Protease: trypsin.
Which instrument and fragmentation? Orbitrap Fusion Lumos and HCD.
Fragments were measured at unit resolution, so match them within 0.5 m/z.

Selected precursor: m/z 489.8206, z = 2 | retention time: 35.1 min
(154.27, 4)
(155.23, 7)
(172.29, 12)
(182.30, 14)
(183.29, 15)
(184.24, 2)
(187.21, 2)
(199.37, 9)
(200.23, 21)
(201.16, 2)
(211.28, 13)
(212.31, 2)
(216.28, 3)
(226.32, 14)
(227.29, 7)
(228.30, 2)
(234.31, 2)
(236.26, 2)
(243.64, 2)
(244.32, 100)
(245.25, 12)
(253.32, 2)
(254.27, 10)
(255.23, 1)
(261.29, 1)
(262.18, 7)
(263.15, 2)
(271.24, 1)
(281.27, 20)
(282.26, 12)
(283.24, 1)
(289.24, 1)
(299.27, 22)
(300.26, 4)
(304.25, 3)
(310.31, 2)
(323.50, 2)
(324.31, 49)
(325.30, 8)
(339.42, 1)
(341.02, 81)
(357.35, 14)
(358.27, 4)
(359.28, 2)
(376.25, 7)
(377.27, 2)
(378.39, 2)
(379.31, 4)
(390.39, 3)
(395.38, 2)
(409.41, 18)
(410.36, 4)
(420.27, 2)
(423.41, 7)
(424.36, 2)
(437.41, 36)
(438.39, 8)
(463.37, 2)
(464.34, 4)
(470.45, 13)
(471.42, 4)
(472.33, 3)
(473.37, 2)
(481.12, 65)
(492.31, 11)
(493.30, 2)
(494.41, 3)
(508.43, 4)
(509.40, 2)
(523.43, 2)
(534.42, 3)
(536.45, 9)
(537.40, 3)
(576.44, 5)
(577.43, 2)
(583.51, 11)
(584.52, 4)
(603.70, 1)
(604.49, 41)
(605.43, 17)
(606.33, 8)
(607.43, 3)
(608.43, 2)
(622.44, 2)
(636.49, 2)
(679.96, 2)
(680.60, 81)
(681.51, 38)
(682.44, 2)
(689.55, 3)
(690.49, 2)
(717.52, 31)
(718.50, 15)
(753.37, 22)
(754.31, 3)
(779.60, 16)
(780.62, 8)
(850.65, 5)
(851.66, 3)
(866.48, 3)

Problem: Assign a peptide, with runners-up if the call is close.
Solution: QAVPLLIPK
Conf.: very strong

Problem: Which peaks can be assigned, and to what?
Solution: y(2) (244.32), y(6) 2+ (341.02), y(6) (680.60), precursor-H2O 2+ (481.12), b(6)-H2O (604.49), y(6) isotope (681.51), b(7)-H2O (717.52), b(3) (299.27), b(2) (200.23), b(3)-H2O (281.27), y(7) (779.60), b(2)-NH3 (183.29), b(7)-H2O isotope (718.50), y(3) (357.35), y(2)-H2O (226.32), b(2)-H2O (182.30), y(4) (470.45), a(2) (172.29), b(5)-NH3 (492.31), y(5) (583.51), y(7) isotope (780.62), y(8) (850.65), y(4) isotope (471.42), b(4)-NH3 (379.31), y(3) isotope (358.27), y(5) isotope (584.52), y(7) 2+ (390.39), y(8) isotope (851.66), b(6) (622.44), b(5)-NH3 isotope (493.30)